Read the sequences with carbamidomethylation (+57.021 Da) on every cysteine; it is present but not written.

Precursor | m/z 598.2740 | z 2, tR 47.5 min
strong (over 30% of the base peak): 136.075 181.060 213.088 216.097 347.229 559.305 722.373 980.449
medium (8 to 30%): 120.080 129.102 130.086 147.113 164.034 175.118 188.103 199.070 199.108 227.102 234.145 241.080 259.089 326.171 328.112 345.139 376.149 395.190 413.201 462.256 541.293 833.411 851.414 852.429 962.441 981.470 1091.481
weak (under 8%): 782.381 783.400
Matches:
- SQEEYPDLSK, firm
PTMs: none
Chemical formula: C51H78N12O21
Calculated mass: 1194.5404 Da
Precursor error: -5.9 ppm
Backbone bonds with an ion: 8 of 9
Protein match: Creatine kinase M-type (Ckm, A6J8N1)
Residues: 16-25
Taxon: Rattus norvegicus
Order not shown by the fragments: S1-Q2
Labelled peaks: 129.102 (y1-18) | 130.086 (y1-17) | 136.075 (immonium Y) | 147.113 (y1) | 188.103 (a2) | 199.070 (b2-17) | 213.088 (internal PD) | 216.097 (b2) | 234.145 (y2) | 326.171 (internal PDL) | 328.112 (b3-17) | 345.139 (b3) | 347.229 (y3) | 376.149 (internal YPD) | 413.201 (internal PDLS) | 462.256 (y4) | 541.293 (y5-18) | 559.305 (y5) | 722.373 (y6) | 833.411 (y7-18) | 851.414 (y7) | 962.441 (y8-18) | 980.449 (y8) | 1091.481 (y9-17)

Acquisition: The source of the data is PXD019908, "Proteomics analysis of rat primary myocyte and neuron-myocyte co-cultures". Organism: Rattus norvegicus. Proteins were proteolysed with trypsin. Measurements were performed with Q Exactive as the instrument.